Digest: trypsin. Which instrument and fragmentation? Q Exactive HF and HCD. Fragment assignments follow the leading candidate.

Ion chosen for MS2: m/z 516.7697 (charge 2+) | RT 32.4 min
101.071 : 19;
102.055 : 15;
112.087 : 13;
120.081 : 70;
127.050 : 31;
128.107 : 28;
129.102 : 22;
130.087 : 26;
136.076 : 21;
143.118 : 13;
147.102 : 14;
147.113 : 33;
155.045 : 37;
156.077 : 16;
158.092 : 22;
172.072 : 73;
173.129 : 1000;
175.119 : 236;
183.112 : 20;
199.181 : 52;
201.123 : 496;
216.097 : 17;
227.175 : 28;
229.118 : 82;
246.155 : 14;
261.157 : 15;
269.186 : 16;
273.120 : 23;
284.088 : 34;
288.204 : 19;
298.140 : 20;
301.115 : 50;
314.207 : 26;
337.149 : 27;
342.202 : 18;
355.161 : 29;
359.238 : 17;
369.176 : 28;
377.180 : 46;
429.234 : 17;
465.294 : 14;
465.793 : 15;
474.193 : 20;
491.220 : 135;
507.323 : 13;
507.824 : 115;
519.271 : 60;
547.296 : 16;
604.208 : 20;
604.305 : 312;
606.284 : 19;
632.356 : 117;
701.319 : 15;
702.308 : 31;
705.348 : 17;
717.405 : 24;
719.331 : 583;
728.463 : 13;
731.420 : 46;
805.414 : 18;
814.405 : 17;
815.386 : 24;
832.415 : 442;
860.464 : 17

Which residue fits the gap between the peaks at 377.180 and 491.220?
They sit 114.040 apart, and that matches asparagine (N) (residue mass 114.043).

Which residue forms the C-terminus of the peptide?
Residue: arginine (R).

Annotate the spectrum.
y1 +R (175.12), y3 +SD (377.18), y4 +N (491.22), y5 +L (604.31), y6 +D (719.33), y7 +I (832.42), b2 +SL (201.12), b3 +I (314.21), b4 +D (429.23), y1-NH3 (158.09), y2-NH3 (273.12), y4-NH3 (474.19), y6-H2O (701.32), y6-NH3 (702.31), y7-H2O (814.41), y7-NH3 (815.39), b2-H2O (183.11), a2 (173.13), int LI-CO (199.18), int LI (227.18), int ID (229.12), int LID (342.20), imm(R-NH3) (112.09)

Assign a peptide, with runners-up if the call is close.
SLIDLNSDR (0.99)

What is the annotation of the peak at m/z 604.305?
The signal at m/z 604.305 is annotated y5: the last 5 residues (LNSDR), charge 1+.

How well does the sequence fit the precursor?
m/z (calc) = 516.7696; error = +0.1 ppm.

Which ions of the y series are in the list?
y1, y3, y4, y5, y6 and y7.

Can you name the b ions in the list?
b2, b3 and b4.